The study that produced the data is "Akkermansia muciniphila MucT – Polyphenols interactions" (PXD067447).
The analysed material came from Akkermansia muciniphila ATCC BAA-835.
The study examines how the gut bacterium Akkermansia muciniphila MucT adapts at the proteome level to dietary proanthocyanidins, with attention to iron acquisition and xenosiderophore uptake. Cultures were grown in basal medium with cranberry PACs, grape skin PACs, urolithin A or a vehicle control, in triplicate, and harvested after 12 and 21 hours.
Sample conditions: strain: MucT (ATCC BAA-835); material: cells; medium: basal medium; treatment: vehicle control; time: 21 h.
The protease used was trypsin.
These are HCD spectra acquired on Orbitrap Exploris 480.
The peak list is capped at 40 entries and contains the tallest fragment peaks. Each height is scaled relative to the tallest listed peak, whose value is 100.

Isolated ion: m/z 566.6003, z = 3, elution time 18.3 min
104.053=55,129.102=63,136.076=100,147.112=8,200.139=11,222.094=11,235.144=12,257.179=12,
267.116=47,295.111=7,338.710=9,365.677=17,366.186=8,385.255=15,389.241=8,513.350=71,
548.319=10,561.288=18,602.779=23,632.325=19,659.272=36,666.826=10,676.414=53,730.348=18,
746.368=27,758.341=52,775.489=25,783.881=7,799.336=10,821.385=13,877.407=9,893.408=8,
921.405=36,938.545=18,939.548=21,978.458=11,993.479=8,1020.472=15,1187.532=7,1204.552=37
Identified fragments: y1 at 147.112 | y3 at 389.241 | y5 at 561.288 | y6 at 632.325 | y7 at 746.368 | y8 at 877.407 | y9 at 978.458 | y11 at 1204.552 | y11^2 at 602.779 | y12^2 at 666.826 | y14^2 at 783.881 | b2 at 295.111 | b7 at 821.385 | y1-H2O at 129.102 | y11-NH3 at 1187.532 | a2 at 267.116 | int AK at 200.139 | imm(M) at 104.053 | imm(Y) at 136.076
Rank 1: MYAKPETMNAGDLEK
Assignment confidence: very high, 99%
Lower-ranked matches: none found
Precursor mass error: -0.6 ppm; Bond coverage: 11 of 14; Observed mass: 1696.779 Da; Order not shown by the fragments: P5-E6, G11-D12, L13-E14
Probably mixed in: TDRDNGVYVYPLRK [z=3] - y4 at 513.350 | b6 at 659.272 | y5 at 676.414 | b7 at 758.341 | b8 at 921.405 | y7 at 938.545 | b9 at 1020.472